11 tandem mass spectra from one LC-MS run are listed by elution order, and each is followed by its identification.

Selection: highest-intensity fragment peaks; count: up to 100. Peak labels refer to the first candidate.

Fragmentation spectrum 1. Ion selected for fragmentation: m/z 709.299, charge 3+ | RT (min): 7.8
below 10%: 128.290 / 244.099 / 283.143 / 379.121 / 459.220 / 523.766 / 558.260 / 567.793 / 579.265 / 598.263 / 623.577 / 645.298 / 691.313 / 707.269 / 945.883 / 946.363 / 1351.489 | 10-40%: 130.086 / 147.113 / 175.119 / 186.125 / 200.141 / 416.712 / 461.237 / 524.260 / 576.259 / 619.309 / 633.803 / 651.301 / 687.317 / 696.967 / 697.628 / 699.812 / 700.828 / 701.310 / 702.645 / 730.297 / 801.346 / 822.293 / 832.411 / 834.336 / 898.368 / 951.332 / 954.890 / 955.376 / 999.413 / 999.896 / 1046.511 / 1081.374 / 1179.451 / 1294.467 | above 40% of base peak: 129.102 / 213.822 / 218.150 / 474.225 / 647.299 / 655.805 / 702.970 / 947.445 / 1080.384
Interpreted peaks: y1-H2O 129.102 | y1-NH3 130.086 | y1 147.113 | b2 186.125 | y2-H2O 200.141 | y2 218.150 | y9(2+) 416.712 | b5 459.220 | y5 461.237 | y10(2+) 474.225 | y11(2+) 523.766 | y6-H2O 558.260 | y6 576.259 | y12-H2O(2+) 579.265 | y7 647.299 | y14-H2O(2+) 701.310 | b7 707.269 | b8 822.293 | y9 832.411 | y16(2+) 834.336 | b19-H2O(2+) 945.883 | b19-NH3(2+) 946.363 | y10 947.445 | b9 951.332 | b19(2+) 954.890 | y20(2+) 999.413 | y11 1046.511 | b10 1080.384 | b11 1179.451 | b12 1294.467 | b13 1351.489
Proposed sequence: KGTGDC[+58.0055]SDEEVDGKADGADAK
ID confidence: highly likely

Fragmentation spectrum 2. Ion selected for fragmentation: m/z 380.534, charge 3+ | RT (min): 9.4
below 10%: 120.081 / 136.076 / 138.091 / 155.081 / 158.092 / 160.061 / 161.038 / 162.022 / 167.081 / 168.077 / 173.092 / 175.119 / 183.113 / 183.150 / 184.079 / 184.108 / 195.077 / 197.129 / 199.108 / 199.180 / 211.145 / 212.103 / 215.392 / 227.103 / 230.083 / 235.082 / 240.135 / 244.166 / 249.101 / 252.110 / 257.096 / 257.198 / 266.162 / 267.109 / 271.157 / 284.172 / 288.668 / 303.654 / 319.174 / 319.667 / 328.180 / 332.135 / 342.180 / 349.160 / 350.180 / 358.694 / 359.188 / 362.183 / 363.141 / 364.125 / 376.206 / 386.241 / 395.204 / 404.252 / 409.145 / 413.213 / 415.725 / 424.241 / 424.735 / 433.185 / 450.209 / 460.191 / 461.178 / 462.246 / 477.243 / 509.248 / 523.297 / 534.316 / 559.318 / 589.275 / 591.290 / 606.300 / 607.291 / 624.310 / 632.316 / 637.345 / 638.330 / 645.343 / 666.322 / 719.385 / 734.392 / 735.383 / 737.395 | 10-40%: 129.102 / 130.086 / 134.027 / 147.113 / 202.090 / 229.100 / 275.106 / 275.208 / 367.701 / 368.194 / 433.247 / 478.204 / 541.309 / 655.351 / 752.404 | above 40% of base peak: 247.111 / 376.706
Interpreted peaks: y1-H2O 129.102 | y1-NH3 130.086 | a1 134.027 | y1 147.113 | int. IP-CO 183.150 | int. PN-CO 184.108 | int. IP 211.145 | int. PN 212.103 | a2 247.111 | int. NH 252.110 | b2-H2O 257.096 | y2-H2O 257.198 | int. HE 267.109 | y4(2+) 271.157 | b2 275.106 | y2 275.208 | y5-H2O(2+) 319.174 | y5-NH3(2+) 319.667 | y5(2+) 328.180 | int. PNH 349.160 | y6-H2O(2+) 367.701 | y6-NH3(2+) 368.194 | y6(2+) 376.706 | y3-H2O 386.241 | int. HEK 395.204 | y3 404.252 | y7-H2O(2+) 424.241 | y7-NH3(2+) 424.735 | y7(2+) 433.247 | int. IPNH 462.246 | int. PNHE 478.204 | int. NHEK 509.248 | y4-H2O 523.297 | y4 541.309 | int. PNHEK 606.300 | y5-H2O 637.345 | y5-NH3 638.330 | y5 655.351 | y6-H2O 734.392 | y6-NH3 735.383 | y6 752.404
Proposed sequence: C[+58.0055]IIPNHEKK
ID confidence: highly likely

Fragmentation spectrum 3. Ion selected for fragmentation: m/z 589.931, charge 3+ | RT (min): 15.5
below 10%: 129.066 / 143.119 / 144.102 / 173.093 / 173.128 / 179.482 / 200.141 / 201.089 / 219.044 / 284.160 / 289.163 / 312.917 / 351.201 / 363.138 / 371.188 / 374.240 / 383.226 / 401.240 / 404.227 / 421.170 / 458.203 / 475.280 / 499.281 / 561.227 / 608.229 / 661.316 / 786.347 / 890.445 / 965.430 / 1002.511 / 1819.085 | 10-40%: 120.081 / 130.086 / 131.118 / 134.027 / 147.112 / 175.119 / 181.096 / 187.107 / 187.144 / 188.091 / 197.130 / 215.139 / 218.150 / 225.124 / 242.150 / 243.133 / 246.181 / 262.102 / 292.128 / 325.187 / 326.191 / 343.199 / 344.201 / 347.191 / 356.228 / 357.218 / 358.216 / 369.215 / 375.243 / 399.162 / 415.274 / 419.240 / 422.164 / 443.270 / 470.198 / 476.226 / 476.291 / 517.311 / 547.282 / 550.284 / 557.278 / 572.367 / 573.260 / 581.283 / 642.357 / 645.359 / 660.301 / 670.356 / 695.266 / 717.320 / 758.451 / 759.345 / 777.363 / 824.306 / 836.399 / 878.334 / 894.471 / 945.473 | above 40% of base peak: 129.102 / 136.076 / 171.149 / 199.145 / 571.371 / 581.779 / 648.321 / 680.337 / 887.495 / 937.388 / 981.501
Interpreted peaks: y1-H2O 129.102 | y1-NH3 130.086 | y1 147.112 | y2-H2O 200.141 | y2 218.150 | y3 347.191 | y4 476.226 | y5 547.282 | b5 561.227 | y6 648.321 | b6 660.301 | b7 717.320 | y7-H2O 759.345 | y7 777.363 | b8 878.334 | y8 890.445
Proposed sequence: KMEDGVGC[+58.0055]LETAEEAK
ID confidence: highly likely
Probably mixed in: YEELQITAGR, 2+, precursor 590.30. Ions: y1 175.119 | y4 404.227 | y5 517.311 | y7 758.451 | y8 887.495

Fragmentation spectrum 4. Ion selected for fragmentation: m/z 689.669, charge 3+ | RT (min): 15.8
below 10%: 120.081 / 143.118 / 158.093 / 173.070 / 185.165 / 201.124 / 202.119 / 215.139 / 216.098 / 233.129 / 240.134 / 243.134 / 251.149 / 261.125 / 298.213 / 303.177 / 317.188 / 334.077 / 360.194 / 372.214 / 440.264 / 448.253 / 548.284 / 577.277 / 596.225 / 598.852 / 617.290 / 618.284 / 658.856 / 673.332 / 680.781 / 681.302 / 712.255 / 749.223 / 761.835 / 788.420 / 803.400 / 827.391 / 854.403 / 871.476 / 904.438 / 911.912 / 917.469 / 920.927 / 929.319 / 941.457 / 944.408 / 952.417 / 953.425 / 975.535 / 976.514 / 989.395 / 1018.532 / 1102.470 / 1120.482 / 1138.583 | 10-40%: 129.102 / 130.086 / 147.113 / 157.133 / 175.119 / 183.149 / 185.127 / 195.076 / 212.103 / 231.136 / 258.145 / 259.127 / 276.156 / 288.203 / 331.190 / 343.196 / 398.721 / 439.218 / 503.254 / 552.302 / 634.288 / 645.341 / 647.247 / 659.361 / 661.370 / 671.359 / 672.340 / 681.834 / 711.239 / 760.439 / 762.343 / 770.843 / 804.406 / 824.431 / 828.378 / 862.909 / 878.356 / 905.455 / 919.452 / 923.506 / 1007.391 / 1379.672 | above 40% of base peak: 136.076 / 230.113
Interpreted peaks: y1-H2O 129.102 | y1-NH3 130.086 | immonium Y 136.076 | y1 147.113 | int. IA-CO 157.133 | int. IA 185.127 | a2 202.119 | b2-H2O 212.103 | b2 230.113 | int. HI 251.149 | y2-H2O 258.145 | y2-NH3 259.127 | y2 276.156 | int. IAI 298.213 | b3 343.196 | y3 439.218 | y4 552.302 | y5-H2O 671.359 | y5-NH3 672.340 | b12-NH3(2+) 681.302 | y11-NH3(2+) 681.834 | y12-H2O(2+) 761.835 | y12-NH3(2+) 762.343 | y12(2+) 770.843 | y6 788.420 | y13(2+) 827.391 | y14-NH3(2+) 854.403 | y14(2+) 862.909 | y7 917.469 | y15(2+) 919.452 | y11 1379.672
Proposed sequence: TQIAIC[+58.0055]PNNHEVHIYEK
ID confidence: highly likely

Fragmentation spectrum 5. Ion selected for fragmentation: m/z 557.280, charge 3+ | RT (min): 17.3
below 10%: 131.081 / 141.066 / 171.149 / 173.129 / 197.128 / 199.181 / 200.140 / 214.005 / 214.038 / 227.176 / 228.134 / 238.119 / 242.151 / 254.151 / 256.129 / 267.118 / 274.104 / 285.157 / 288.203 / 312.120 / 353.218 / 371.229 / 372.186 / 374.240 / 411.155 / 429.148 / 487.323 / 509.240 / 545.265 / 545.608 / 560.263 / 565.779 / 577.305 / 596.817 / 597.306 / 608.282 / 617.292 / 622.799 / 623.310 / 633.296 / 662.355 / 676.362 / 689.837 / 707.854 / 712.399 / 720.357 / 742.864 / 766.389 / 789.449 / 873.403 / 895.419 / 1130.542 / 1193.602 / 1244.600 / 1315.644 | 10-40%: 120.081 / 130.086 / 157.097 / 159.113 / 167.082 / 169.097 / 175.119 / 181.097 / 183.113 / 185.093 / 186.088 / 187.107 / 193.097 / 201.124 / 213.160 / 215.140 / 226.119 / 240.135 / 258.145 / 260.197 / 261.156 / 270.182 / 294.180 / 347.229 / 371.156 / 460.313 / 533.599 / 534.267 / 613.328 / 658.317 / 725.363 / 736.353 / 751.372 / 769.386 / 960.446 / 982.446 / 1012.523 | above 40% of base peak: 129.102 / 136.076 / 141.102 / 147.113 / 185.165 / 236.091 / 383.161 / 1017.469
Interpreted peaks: y1-H2O 129.102 | y1-NH3 130.086 | a2 141.102 | y1 147.113 | b2 169.097 | a3 228.134 | b3-H2O 238.119 | int. SVA-H2O 240.135 | b3 256.129 | int. SVA 258.145 | y2 260.197 | int. VAN 285.157 | y3 347.229 | int. SVAN 372.186 | y4 460.313 | y9(2+) 509.240 | y15(3+) 533.599 | y10(2+) 565.779 | y11(2+) 622.799 | y12(2+) 658.317 | y13(2+) 707.854 | y6 736.353 | y14-NH3(2+) 742.864 | y14(2+) 751.372 | y7 873.403 | y8 960.446 | y9 1017.469 | y10 1130.542 | y11 1244.600 | y12 1315.644
Proposed sequence: APSVANIGSHC[+58.0055]DLSLK
ID confidence: highly likely

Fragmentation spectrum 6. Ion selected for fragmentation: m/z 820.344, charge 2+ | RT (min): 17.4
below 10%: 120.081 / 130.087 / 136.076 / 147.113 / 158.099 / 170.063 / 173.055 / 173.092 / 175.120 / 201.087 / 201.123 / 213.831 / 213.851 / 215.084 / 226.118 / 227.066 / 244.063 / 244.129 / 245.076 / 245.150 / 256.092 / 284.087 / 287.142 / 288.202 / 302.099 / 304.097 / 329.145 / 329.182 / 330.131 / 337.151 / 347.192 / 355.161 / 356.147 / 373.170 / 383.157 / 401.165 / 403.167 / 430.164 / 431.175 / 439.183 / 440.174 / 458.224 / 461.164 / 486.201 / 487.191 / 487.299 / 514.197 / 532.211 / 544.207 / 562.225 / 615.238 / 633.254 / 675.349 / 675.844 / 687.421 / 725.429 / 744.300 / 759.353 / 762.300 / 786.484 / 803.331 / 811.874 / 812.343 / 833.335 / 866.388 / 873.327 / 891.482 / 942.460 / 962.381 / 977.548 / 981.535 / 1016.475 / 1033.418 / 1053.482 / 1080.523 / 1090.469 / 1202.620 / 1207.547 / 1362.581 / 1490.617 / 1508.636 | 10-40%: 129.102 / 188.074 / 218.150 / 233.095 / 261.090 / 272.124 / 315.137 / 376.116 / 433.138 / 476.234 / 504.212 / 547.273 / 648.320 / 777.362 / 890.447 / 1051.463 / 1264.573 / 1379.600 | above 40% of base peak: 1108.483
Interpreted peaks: y1-H2O 129.102 | y1-NH3 130.087 | y1 147.113 | int. DG 173.055 | int. TA 173.092 | int. AE 201.087 | y2-NH3 201.123 | y2 218.150 | int. ED-H2O 227.066 | a2 233.095 | int. ED 245.076 | b2 261.090 | int. DGV 272.124 | int. EDG-H2O 284.087 | int. EDG 302.099 | int. DGVG 329.145 | y3-H2O 329.182 | int. AEE 330.131 | y3 347.192 | b3 376.116 | int. EDGV 401.165 | int. ETAE 431.175 | b4 433.138 | y4-H2O 458.224 | y4 476.234 | a5 504.212 | b5-H2O 514.197 | b5 532.211 | y5 547.273 | y6 648.320 | y7-H2O 759.353 | y7 777.362 | y8 890.447 | y9 1051.463 | y10-H2O 1090.469 | y10 1108.483 | y11 1207.547 | y12 1264.573 | y13-NH3 1362.581 | y13 1379.600 | y14 1508.636
Proposed sequence: MEDGVGC[+58.0055]LETAEEAK
ID confidence: highly likely

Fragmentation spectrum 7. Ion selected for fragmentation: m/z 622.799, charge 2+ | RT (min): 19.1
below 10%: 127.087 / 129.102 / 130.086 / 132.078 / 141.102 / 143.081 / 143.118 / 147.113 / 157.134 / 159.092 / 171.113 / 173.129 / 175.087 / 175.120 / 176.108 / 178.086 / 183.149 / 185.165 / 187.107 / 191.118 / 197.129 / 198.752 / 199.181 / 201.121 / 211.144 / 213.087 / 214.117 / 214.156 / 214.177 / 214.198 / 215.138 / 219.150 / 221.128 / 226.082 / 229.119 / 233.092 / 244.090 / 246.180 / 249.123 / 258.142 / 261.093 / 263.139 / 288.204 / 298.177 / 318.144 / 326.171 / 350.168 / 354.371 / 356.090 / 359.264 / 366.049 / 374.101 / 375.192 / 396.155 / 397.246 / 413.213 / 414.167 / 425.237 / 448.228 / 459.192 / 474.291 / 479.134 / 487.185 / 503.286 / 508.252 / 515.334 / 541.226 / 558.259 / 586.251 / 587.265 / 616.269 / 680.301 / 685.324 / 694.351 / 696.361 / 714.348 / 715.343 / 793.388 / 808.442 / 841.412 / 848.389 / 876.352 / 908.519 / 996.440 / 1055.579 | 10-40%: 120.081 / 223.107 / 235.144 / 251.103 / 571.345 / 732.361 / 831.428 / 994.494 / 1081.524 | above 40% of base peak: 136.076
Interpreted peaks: y1-H2O 129.102 | y1-NH3 130.086 | immonium Y 136.076 | y1 147.113 | int. PD 213.087 | a2 223.107 | int. DL 229.119 | b2-H2O 233.092 | int. YV-CO 235.144 | y2 246.180 | b2 251.103 | int. VC[+58.0055] 261.093 | int. YV 263.139 | int. PDL 326.171 | y3 359.264 | int. C[+58.0055]PD 374.101 | b3-H2O 396.155 | b3 414.167 | int. PDLV 425.237 | y4 474.291 | int. C[+58.0055]PDL 487.185 | y5 571.345 | y6-H2O 714.348 | y6-NH3 715.343 | y6 732.361 | y7 831.428 | y8 994.494 | y9 1081.524
Proposed sequence: YSYVC[+58.0055]PDLVK
ID confidence: highly likely

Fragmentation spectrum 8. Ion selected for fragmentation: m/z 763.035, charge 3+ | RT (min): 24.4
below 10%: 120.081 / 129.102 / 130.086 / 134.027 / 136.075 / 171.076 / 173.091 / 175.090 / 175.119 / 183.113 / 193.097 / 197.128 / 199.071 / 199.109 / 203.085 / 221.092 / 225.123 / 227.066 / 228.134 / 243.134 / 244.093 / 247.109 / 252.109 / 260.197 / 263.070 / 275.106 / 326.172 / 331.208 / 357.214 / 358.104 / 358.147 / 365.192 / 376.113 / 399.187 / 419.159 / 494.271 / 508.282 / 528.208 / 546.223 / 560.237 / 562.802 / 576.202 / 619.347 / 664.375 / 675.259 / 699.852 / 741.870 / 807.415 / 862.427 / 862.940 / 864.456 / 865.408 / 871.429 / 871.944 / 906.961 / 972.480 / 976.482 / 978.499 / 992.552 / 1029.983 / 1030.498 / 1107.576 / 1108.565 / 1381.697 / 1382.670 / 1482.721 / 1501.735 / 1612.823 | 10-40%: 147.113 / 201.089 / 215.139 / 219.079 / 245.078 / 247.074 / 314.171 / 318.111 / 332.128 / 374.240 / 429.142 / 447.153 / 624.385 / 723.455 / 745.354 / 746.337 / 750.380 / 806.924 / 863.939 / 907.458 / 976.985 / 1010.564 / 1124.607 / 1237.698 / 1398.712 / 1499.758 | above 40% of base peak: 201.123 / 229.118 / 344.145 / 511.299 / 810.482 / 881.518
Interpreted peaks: y1-H2O 129.102 | y1-NH3 130.086 | y1 147.113 | int. AE-CO 173.091 | int. MA-CO 175.090 | int. LT-H2O 197.128 | int. AE 201.089 | a2 201.123 | int. MA 203.085 | int. LT 215.139 | int. DM-CO 219.079 | int. EL-H2O 225.123 | int. ED-H2O 227.066 | int. LN 228.134 | b2 229.118 | int. EL 243.134 | int. NE 244.093 | int. ED 245.078 | int. DM 247.074 | int. C[+58.0055]L-CO 247.109 | int. HN 252.109 | y2 260.197 | int. TC[+58.0055] 263.070 | int. C[+58.0055]L 275.106 | int. AEL 314.171 | int. DMA 318.111 | int. MAE 332.128 | b3 344.145 | y3-NH3 357.214 | int. LHN 365.192 | y3 374.240 | int. EDMA 447.153 | y4-NH3 494.271 | y4 511.299 | b5-H2O 528.208 | b5 546.223 | y10(2+) 562.802 | y11(2+) 619.347 | y5 624.385 | b6 675.259 | y12(2+) 699.852 | y6 723.455 | y13-NH3(2+) 741.870 | y13(2+) 750.380 | y14(2+) 806.924 | y7 810.482 | y15-H2O(2+) 862.427 | y15-NH3(2+) 862.940 | y15(2+) 871.429 | y8 881.518 | y16(2+) 906.961 | y16(2+)+i 907.458 | y17(2+) 972.480 | y9-H2O 992.552 | y9 1010.564 | y18(2+) 1029.983 | y10-NH3 1107.576 | y10 1124.607 | y11 1237.698 | y12-NH3 1381.697 | y12 1398.712 | y13-NH3 1482.721 | y13 1499.758 | y14 1612.823
Proposed sequence: VEDMAELTC[+58.0055]LNEASVLHNLK
ID confidence: highly likely

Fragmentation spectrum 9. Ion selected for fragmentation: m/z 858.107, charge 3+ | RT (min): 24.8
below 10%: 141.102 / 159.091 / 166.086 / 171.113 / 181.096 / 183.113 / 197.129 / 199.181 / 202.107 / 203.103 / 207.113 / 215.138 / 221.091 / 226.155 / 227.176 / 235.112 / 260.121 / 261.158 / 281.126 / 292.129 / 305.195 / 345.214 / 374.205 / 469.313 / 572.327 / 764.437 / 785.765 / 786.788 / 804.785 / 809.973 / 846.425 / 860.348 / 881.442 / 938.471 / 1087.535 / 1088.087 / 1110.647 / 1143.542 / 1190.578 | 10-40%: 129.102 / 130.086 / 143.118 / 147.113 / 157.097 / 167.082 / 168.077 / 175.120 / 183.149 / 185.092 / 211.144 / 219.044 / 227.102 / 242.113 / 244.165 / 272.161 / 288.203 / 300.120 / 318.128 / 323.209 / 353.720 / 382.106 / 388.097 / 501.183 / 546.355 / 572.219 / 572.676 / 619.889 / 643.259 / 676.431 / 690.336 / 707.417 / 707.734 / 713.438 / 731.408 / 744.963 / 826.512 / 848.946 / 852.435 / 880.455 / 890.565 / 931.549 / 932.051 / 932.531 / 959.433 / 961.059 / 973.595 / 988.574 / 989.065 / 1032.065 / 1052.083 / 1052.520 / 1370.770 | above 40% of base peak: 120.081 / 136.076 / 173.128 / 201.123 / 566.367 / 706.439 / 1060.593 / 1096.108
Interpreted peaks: immonium F 120.081 | immonium Y 136.076 | y1 175.120 | b2 219.044 | y2 288.203 | int. GYA 292.129 | b3 382.106 | y10(2+) 546.355 | y11(2+) 619.889 | y12(2+) 676.431 | y13(2+) 744.963 | p-NH3(3+) 852.435 | y16(2+) 931.549 | y16(2+)+i 932.051 | y17(2+) 988.574 | y18(2+) 1032.065 | y19-NH3(2+) 1052.083 | y19(2+) 1060.593 | y20(2+) 1096.108
Proposed sequence: C[+58.0055]GYAGSNFPEHIFPALVGRPIIR
ID confidence: highly likely

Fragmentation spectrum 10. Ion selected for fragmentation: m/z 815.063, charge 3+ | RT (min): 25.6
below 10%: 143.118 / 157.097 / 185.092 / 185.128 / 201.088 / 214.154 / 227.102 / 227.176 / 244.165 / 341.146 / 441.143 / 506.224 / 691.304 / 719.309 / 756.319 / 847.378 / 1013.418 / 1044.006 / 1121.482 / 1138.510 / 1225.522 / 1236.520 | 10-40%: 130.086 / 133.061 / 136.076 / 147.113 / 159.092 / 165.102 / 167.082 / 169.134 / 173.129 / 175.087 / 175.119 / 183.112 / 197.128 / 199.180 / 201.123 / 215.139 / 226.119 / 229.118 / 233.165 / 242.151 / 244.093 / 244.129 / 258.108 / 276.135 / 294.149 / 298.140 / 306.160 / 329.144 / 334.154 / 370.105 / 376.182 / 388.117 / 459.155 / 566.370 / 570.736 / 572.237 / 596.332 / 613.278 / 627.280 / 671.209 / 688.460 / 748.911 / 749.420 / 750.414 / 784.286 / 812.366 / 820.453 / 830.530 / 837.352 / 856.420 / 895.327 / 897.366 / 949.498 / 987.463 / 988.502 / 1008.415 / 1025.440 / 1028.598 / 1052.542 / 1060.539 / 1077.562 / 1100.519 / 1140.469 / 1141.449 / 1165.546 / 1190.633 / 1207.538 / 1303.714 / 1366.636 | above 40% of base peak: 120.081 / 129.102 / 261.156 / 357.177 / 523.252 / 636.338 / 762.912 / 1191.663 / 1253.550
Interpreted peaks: immonium F 120.081 | y1-H2O 129.102 | y1-NH3 130.086 | y1 147.113 | int. AL 185.128 | int. LI-CO 199.180 | int. EA 201.088 | a2 201.123 | int. QL-CO 214.154 | int. LI 227.176 | b2 229.118 | int. QL 242.151 | int. DQ 244.093 | y2-NH3 244.129 | int. QE 258.108 | y2 261.156 | int. QEA 329.144 | b3 357.177 | y3 376.182 | y4-NH3 506.224 | y4 523.252 | b9(2+) 570.736 | b10(2+) 627.280 | y5 636.338 | y6 749.420 | b13(2+) 812.366 | y7 820.453 | y8 949.498 | y16(2+) 987.463 | y17(2+) 1044.006 | y9-NH3 1060.539 | y9 1077.562 | b9 1140.469 | y19(2+) 1165.546 | y10 1190.633 | b10-NH3 1236.520 | b10 1253.550 | y11 1303.714 | b11 1366.636
Proposed sequence: IDQLEC[+58.0055]DHQLIQEALIFDNK
ID confidence: highly likely

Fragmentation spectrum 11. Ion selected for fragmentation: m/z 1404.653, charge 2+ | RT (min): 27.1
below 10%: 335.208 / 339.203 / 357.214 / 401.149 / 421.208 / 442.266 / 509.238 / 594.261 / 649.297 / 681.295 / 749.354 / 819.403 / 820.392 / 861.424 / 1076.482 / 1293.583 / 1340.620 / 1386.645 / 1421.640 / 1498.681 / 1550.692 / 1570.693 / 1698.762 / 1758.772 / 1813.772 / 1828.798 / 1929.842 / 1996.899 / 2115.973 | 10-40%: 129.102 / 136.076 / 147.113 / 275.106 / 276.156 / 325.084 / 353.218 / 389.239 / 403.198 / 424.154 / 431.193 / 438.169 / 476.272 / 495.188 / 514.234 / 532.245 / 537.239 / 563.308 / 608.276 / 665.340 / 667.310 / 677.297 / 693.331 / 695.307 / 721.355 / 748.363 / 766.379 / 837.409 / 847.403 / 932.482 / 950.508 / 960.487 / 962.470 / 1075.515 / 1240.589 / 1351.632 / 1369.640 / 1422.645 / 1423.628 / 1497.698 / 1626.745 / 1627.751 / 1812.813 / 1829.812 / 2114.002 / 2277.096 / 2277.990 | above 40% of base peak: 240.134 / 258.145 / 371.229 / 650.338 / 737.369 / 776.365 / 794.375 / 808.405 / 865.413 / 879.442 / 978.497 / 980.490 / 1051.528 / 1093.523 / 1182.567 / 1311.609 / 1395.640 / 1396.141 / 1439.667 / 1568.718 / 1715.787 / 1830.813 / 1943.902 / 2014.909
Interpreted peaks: y1-H2O 129.102 | immonium Y 136.076 | y1 147.113 | b2-H2O 240.134 | b2 258.145 | int. LC[+58.0055] 275.106 | y2 276.156 | int. C[+58.0055]Y 325.084 | b3-H2O 353.218 | b3 371.229 | y3 389.239 | int. KLC[+58.0055] 403.198 | int. C[+58.0055]YV 424.154 | int. LC[+58.0055]Y 438.169 | y4 476.272 | int. C[+58.0055]YVA 495.188 | b4-H2O 514.234 | b4 532.245 | int. LC[+58.0055]YV 537.239 | y5 563.308 | y6 650.338 | a5 667.310 | b5-H2O 677.297 | b5 695.307 | y7 737.369 | b12(2+) 749.354 | a6 766.379 | b6-H2O 776.365 | b6 794.375 | y8 808.405 | b7-H2O 847.403 | y9-H2O 861.424 | b7 865.413 | y9 879.442 | a8 950.508 | b8-H2O 960.487 | y10-H2O 962.470 | b8 978.497 | y10 980.490 | y11 1051.528 | b9-H2O 1075.515 | b9 1093.523 | y12 1182.567 | b10 1240.589 | y13 1311.609 | b11-H2O 1351.632 | b11 1369.640 | p-H2O(2+) 1395.640 | p-NH3(2+) 1396.141 | y14-NH3 1422.645 | y14 1439.667 | b12 1497.698 | y15-H2O 1550.692 | y15 1568.718 | b13 1626.745 | b13+i 1627.751 | y16-NH3 1698.762 | y16 1715.787 | y17-H2O 1812.813 | y17-NH3 1813.772 | b15 1828.798 | b15+i 1829.812 | y17 1830.813 | b16 1929.842 | y18 1943.902 | y19-H2O 1996.899 | y19 2014.909 | y20 2114.002
Proposed sequence: EKLC[+58.0055]YVALDFEQEMATAASSSSLEK
ID confidence: highly likely

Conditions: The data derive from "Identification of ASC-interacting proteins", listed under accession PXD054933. This sample is of Mus musculus origin. Immunoprecipitation-mass spectrometry with an anti-ASC antibody was used to find proteins that interact with ASC during NLRP3 inflammasome stimulation. Wild-type and Asc knockout mouse bone marrow-derived macrophages were stimulated with LPS and ATP. The knockout IP serves as the background control. Sample conditions: material: bone marrow-derived macrophages; genotype: wild type; treatment: LPS plus ATP; dose: LPS 500 ng/mL, ATP 5 mM; extract: anti-ASC immunoprecipitation. Proteolytic enzyme: trypsin. Mass spectrometer Q Exactive HF, fragmentation HCD.